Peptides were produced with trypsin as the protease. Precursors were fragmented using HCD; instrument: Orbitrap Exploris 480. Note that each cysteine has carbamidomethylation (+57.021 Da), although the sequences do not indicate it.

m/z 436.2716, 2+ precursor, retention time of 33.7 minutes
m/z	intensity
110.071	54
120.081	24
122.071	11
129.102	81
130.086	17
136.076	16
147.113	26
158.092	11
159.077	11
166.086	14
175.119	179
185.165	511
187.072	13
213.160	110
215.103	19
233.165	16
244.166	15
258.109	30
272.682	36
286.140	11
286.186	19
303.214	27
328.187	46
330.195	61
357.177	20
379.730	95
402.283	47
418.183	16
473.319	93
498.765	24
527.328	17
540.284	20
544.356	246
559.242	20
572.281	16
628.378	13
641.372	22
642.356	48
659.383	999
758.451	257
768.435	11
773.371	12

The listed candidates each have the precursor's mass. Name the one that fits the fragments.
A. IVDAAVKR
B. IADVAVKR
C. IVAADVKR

(A)
Matched fragment ions of the b and y series: 12 for A, 6 for B and 8 for C.

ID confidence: very high
Peak identities:
| m/z | ion |
|---|---|
| 175.119 | y(1) |
| 303.214 | y(2) |
| 402.283 | y(3) |
| 473.319 | y(4) |
| 544.356 | y(5) |
| 272.682 | y(5)++ |
| 659.383 | y(6) |
| 330.195 | y(6)++ |
| 758.451 | y(7) |
| 379.730 | y(7)++ |
| 213.160 | b(2) |
| 328.187 | b(3) |
| 158.092 | y(1)-NH3 |
| 286.186 | y(2)-NH3 |
| 527.328 | y(5)-NH3 |
| 641.372 | y(6)-H2O |
| 642.356 | y(6)-NH3 |
| 185.165 | a(2) |
| 159.077 | int DA-CO |
| 187.072 | int DA |
| 215.103 | int VD |
| 258.109 | int DAA |
| 286.140 | int VDA |
| 357.177 | int VDAA |